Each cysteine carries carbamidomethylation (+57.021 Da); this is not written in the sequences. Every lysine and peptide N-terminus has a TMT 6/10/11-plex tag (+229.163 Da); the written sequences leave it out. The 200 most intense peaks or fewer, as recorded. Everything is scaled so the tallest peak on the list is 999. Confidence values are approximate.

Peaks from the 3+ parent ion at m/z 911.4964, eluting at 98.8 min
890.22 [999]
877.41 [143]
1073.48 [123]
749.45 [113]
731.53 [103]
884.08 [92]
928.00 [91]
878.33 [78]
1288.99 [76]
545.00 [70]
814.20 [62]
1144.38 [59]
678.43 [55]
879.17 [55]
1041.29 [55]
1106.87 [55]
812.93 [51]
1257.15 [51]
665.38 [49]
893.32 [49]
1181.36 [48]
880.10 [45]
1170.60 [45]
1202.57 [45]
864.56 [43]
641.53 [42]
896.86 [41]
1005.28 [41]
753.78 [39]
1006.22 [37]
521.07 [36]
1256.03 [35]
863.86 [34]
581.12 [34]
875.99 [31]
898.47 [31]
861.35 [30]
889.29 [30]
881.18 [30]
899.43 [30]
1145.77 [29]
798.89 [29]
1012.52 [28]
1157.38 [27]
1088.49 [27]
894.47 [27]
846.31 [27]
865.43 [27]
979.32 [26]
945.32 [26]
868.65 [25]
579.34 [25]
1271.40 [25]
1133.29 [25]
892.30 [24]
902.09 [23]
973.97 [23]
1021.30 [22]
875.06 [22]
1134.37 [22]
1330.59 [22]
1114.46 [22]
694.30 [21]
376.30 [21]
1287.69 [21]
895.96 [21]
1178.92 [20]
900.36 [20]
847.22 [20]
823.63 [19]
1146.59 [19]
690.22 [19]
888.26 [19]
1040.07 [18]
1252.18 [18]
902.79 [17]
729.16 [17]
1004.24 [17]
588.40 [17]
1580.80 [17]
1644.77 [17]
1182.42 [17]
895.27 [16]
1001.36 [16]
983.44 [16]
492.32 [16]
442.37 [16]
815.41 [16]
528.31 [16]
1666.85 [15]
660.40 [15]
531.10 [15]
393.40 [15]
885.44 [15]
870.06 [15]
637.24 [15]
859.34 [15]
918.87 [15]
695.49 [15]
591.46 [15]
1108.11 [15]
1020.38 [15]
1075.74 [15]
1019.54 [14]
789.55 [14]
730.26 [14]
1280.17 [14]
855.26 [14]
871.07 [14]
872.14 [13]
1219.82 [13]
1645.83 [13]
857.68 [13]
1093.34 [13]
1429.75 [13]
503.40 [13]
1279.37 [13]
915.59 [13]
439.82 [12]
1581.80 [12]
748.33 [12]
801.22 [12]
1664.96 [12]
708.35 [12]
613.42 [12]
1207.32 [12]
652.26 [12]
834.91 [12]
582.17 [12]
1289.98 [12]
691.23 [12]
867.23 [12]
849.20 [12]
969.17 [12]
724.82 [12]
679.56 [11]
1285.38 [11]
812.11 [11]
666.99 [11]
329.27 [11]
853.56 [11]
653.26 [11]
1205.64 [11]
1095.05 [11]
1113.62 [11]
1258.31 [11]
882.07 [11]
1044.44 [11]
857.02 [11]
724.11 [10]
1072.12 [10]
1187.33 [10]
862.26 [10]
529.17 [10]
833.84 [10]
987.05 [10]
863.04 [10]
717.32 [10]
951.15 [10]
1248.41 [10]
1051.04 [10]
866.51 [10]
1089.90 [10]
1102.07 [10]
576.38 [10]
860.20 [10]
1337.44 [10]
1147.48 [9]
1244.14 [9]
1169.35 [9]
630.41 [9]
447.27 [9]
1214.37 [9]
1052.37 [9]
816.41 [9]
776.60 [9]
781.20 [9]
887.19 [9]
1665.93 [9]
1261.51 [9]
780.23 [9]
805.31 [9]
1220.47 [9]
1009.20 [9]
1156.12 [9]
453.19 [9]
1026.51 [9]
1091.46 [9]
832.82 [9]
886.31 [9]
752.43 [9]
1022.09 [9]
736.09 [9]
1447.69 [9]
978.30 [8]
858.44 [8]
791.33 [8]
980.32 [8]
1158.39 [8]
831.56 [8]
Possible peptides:
1) VLSTTKPFEYETPEM[Oxidation]EK (99%)
Modified residues: oxidation on M15 | Molecular formula: C115[13C]12H201N22[15N]3O38S | Precursor error: +2.7 ppm | Bond coverage: 6 of 16 | Protein: Gamma-interferon-inducible protein 16 (IFI16, Q16666) | Position in protein: 209-225 | Species: Homo sapiens | Precursor neutral mass: 2731.467 Da | Residues whose order the peaks leave open: L2-Y10, P13-E14, M15-E16
Peak identities: 376.30 [y1]; 1202.57 [y16 2+]; 812.93 [b10 2+]; 877.41 [b11 2+]; 928.00 [b12 2+]; 1041.29 [b14 2+]; 731.53 [b5 or b9 2+]

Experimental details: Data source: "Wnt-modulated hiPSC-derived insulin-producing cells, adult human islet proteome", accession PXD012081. In terms of species, the sample is from Homo sapiens. Recorded for this sample: run type: fraction series; material: hiPSC-derived pancreatic endocrine cells and adult pancreatic islets (mixed in TMT pool); extract: basic pH reversed-phase peptide fraction. Protein cleavage by trypsin. Instrument = Orbitrap Fusion; fragmentation = CID. Low-resolution MS/MS; allow 0.5 m/z on fragment masses.